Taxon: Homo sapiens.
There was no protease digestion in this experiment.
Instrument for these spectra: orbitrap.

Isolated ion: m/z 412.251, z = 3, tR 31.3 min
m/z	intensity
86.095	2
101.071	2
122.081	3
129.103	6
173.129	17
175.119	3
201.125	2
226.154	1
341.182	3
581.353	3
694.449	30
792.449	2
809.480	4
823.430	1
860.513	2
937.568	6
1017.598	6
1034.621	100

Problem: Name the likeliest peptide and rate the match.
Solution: TVPKDLRHLR
Confidence: 99%

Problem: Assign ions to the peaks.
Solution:
y1+ 175.119
y5+ 694.449
y6+ 809.480
y7+ 937.568
y8+ 1034.621
b2+ 201.125
y6-NH3+ 792.449
y8-NH3+ 1017.598
a2+ 173.129
internal PK 226.154
internal PKD 341.182
Imm-L/I 86.095

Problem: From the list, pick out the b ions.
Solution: b2.

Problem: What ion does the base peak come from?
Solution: The signal at m/z 1034.621 corresponds to y8+, namely the last 8 residues (PKDLRHLR), charge 1+.

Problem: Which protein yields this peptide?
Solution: Transcription elongation factor SPT4 (SUPT4H1, P63272), residues 5 to 14.